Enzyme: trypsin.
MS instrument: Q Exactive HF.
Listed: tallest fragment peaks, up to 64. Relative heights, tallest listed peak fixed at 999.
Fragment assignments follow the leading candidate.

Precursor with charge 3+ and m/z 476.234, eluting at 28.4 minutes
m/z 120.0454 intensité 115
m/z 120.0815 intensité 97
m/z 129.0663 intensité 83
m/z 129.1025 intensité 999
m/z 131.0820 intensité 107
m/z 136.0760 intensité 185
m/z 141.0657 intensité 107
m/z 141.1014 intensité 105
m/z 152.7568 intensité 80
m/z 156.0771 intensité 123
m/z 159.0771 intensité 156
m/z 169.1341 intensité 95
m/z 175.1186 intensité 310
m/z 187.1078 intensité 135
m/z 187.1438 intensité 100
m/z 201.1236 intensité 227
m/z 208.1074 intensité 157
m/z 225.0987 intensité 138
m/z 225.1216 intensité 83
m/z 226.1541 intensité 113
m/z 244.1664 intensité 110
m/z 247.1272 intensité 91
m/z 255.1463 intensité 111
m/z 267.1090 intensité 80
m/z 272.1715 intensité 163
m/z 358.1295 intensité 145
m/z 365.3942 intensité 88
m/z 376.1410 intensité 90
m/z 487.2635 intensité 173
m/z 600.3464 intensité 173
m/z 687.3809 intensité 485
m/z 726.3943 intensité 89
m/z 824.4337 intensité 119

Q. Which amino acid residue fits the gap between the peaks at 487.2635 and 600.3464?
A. Measured gap 113.0829 versus residue mass 113.0841: a match to leucine or isoleucine (L/I).

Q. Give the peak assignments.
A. {"y1 +R": 175.12, "y2 +P": 272.17, "y4 +QS": 487.26, "y5 +L": 600.35, "y6 +S": 687.38, "y7 +H": 824.43, "b2 +GT": 159.08, "y2-NH3": 255.15, "b2-H2O": 141.07, "a2": 131.08, "a3": 244.17}

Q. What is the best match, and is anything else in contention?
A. {"GTITDDHSLQSPR": "confident, 99%"}